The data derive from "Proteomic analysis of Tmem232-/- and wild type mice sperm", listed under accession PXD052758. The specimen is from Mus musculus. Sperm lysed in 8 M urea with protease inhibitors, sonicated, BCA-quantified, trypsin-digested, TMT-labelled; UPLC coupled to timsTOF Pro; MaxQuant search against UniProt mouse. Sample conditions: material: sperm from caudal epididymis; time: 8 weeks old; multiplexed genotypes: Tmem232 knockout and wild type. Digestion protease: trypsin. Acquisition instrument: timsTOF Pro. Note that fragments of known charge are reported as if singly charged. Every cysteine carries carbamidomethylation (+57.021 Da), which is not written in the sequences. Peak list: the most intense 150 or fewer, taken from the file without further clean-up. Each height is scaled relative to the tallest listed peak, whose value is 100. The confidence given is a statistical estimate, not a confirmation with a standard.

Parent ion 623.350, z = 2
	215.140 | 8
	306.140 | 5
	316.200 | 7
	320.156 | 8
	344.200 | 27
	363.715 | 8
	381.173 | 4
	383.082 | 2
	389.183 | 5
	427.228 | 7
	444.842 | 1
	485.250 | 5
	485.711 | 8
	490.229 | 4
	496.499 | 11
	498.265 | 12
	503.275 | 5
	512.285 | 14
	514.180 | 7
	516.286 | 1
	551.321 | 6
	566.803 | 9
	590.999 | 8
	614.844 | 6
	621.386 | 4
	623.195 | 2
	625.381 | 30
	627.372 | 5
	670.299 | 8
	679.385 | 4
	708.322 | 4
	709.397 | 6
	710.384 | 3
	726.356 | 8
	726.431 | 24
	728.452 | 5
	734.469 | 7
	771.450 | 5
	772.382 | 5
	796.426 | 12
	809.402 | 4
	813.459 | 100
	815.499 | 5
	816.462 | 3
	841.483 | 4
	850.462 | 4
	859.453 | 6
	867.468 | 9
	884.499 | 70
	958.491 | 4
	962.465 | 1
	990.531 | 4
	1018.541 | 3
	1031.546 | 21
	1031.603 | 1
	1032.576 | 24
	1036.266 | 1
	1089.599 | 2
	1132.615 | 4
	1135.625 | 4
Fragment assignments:
mz,ion
215.140,b2
344.200,b3-18
363.715,y6(2+)
512.285,y4
516.286,y9(2+)
566.803,y10(2+)
614.844,parent-17(2+)
625.381,y5
709.397,y6-17
726.431,y6
796.426,y7-17
813.459,y7
867.468,y8-17
884.499,y8
958.491,b9
1031.546,y9
1132.615,y10
Hits:
1. LTFASTLSHLR (prob. 0.99)
Intensity explained: 61%
Backbone bonds with an ion: 8 of 10
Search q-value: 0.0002